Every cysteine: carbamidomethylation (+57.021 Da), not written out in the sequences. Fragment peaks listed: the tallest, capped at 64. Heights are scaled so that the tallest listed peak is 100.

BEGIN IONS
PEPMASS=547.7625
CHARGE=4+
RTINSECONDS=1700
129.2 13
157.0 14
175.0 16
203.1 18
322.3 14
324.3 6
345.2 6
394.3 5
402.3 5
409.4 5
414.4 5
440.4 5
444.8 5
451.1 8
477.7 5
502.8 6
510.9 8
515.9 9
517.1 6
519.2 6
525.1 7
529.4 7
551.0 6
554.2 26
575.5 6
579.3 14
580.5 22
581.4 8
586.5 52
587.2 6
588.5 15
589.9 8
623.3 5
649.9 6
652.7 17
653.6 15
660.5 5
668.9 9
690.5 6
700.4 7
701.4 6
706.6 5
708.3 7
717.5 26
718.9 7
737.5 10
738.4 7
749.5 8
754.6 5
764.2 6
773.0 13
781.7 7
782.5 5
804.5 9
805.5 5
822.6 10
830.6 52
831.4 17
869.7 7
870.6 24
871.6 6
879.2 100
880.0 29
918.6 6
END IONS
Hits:
- SDTKPPEEETRNPQQEFR (0.99)
Modified residues: none
Chemical formula: C91H142N28O35
Calculated mass: 2187.0192 Da
Error: +0.8 ppm
Intensity explained: 46%
Backbone bonds with an ion: 9 of 17
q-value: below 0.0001
Observed mass: 2187.021 Da
Marked peaks:
y2 322.3
y4 579.3
y6 804.5
y9++ 588.5
y10++ 652.7
y11++ 717.5
y13++ 830.6
y13+++ 554.2
y14++ 879.2
y14+++ 586.5
b2 203.1
b5 529.4
y12-H2O++ 773.0

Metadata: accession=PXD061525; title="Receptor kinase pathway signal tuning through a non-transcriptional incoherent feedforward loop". The sample was obtained from Arabidopsis thaliana. Conditions of this sample: treatment: CLE45 peptide; material: roots; dose: 20 nM; time: 3 h treatment; extract: anti-GFP immunoprecipitate, gel lane 15-250 kDa. The proteins had been digested by trypsin. Spectrometer: Orbitrap Fusion. The fragment scans are low resolution (about ±0.5 m/z).